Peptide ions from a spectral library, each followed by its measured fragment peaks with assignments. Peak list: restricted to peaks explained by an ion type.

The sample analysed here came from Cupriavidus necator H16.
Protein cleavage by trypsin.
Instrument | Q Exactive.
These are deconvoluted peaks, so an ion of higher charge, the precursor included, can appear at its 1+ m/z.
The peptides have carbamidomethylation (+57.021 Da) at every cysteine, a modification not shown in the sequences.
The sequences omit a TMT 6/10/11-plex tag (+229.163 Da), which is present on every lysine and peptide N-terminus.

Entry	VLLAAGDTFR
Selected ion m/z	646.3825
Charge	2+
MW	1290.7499
Product m/z	RA	annotation
112.088	613	imm(R-NH3)
120.082	3518	imm(F)
158.093	1132	y1-NH3
175.120	4026	y1
221.130	574	internal TF-CO
230.172	7578	tag ion
244.094	427	internal AGD
249.125	336	internal TF
301.245	2536	a1
305.162	856	y2-NH3
315.132	208	internal AAGD
322.189	507	y2
329.240	3417	b1
345.140	201	internal AGDT
406.209	285	y3-NH3
414.329	411	a2
423.237	4254	y3
442.325	2899	b2
527.413	202	a3
555.409	1867	b3
595.285	222	y5
626.446	1817	b4
666.323	433	y6
697.484	1020	b5
737.359	1054	y7
754.504	445	b6
850.443	1163	y8
869.531	2111	b7
963.528	2342	y9
970.578	558	b8
1291.761	9999	precursor
Confidence: 99%

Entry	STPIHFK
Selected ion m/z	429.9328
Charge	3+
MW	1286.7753
Product m/z	RA	annotation
110.072	9999	imm(H)
120.082	1081	imm(F)
230.172	5346	tag ion
257.142	640	internal HF-CO
285.137	711	internal HF
317.204	909	b1
374.226	624	b5-H2O²⁺
376.278	4704	y1
390.257	572	a2
400.242	742	b2-H2O
418.252	5102	b2
497.295	462	b3-H2O
523.347	5331	y2
600.394	1970	a4
628.389	3169	b4
660.407	2440	y3
765.451	230	b5
Confidence: 98%

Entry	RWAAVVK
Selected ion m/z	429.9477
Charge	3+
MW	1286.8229
Product m/z	RA	annotation
112.088	431	imm(R-NH3)
159.093	768	imm(W)
193.641	500	b1²⁺
230.172	3776	tag ion
322.199	331	b3²⁺
376.278	4855	y1
386.272	341	b1
456.787	328	b6²⁺
475.346	2768	y2
555.326	602	b2-NH3
574.415	716	y3
615.396	550	a3
626.361	1020	b3-NH3
645.452	345	y4
686.434	1280	a4
697.401	1313	b4-NH3
714.428	1236	b4
785.502	1534	a5
796.467	449	b5-NH3
813.496	1294	b5
1287.838	9999	precursor
Confidence: 99%

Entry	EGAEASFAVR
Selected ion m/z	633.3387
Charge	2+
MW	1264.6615
Product m/z	RA	annotation
102.056	676	imm(E)
112.088	849	imm(R-NH3)
120.082	4846	imm(F)
143.119	703	internal AV-CO
158.093	1462	y1-NH3
171.114	404	internal AV
175.120	7592	y1
230.171	9999	tag ion
257.162	1180	y2-NH3
306.146	485	internal ASF
328.199	496	y3-NH3
331.219	4078	a1
359.214	1631	b1
416.236	501	b2
459.277	657	a3
487.274	1011	b3
588.321	545	a4
616.316	1949	b4
624.340	412	precursor-H2O²⁺
650.364	1741	y6
687.352	1908	b5
746.391	502	a6
756.375	2744	b6-H2O
774.385	3828	b6
779.404	467	y7
889.462	810	y9-H2O
893.458	706	a7
903.444	1110	b7-H2O
907.465	3037	y9
921.453	1945	b7
992.490	2782	b8
Confidence: 99%